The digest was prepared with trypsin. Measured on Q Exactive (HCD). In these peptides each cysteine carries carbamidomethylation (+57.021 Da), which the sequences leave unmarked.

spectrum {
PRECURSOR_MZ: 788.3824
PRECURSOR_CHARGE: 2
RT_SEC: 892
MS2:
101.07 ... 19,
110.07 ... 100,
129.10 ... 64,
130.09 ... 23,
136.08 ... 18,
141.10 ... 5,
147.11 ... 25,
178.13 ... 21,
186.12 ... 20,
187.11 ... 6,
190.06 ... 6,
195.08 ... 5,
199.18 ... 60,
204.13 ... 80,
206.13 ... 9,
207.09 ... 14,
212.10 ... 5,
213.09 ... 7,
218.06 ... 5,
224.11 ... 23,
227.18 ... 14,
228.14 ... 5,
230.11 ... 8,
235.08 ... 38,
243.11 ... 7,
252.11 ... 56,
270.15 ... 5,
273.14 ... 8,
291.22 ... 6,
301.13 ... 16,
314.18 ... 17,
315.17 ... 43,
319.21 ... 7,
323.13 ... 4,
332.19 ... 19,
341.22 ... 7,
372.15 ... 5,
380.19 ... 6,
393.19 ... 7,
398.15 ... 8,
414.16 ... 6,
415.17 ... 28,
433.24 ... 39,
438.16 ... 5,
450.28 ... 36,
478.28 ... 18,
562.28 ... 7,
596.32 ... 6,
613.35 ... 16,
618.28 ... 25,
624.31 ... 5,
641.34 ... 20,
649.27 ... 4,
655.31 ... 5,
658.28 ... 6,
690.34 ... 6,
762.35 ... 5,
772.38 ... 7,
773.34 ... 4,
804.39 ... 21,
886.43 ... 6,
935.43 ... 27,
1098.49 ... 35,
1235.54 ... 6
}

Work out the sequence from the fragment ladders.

The precursor's neutral mass is 1574.750 Da, given m/z 788.3824 and charge 2+.

Take water plus a proton (19.018) as the start and read the y series from the C-terminus:
y1 147.11: +128.09 = K
y2 204.13: +57.02 = G
y3 332.19: +128.06 = Q
y4 433.24: +101.05 = T
y5 562.28: +129.04 = E
y6 690.34: +128.06 = Q
y7 804.39: +114.05 = N
y8 935.43: +131.04 = M
y9 1098.49: +163.06 = Y
y10 1235.54: +137.05 = H
Subtract the last y ion from the whole peptide (MH+): 340.22 = residues not identified by this step

Beginning at a proton (1.007), read the b ions from the N-terminus:
b2 227.18: +226.17 = a gap consistent with L/I + L/I
b3 341.22: +114.04 = N
b4 478.28: +137.06 = H
b5 641.34: +163.06 = Y
b6 772.38: +131.04 = M
b7 886.43: +114.05 = N

Sequence with mass gaps: <226.17>NHYMNQETQGK.

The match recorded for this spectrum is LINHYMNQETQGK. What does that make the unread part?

The gap of 226.17 is LI, calculated 226.168.
Total: 1574.751 Da calculated, 1574.750 Da from the precursor.

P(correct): 99%
Peak identities: {"y1+ +K": 147.11, "y2+ +G": 204.13, "y3+ +Q": 332.19, "y4+ +T": 433.24, "y5+ +E": 562.28, "y6+ +Q": 690.34, "y7+ +N": 804.39, "y8+ +M": 935.43, "y9+ +Y": 1098.49, "y10+ +H": 1235.54, "y10++": 618.28, "b2+ +LI": 227.18, "b3+ +N": 341.22, "b4+ +H": 478.28, "b5+ +Y": 641.34, "b6+ +M": 772.38, "b7+ +N": 886.43, "y1-H2O+": 129.10, "y1-NH3+": 130.09, "y2-H2O+": 186.12, "y2-NH3+": 187.11, "y3-H2O+": 314.18, "y3-NH3+": 315.17, "b5-NH3+": 624.31, "a2+": 199.18, "a4+": 450.28, "a5+": 613.35, "int(TQ-H2O)": 212.10, "int(NH-CO)": 224.11, "int(IN)": 228.14, "int(TQ)": 230.11, "int(NQ)": 243.11, "int(NH)": 252.11, "int(HY-CO)": 273.14, "int(HY)": 301.13, "int(NQE)": 372.15, "int(NHY)": 415.17, "Imm-Q": 101.07, "Imm-H": 110.07, "Imm-Y": 136.08}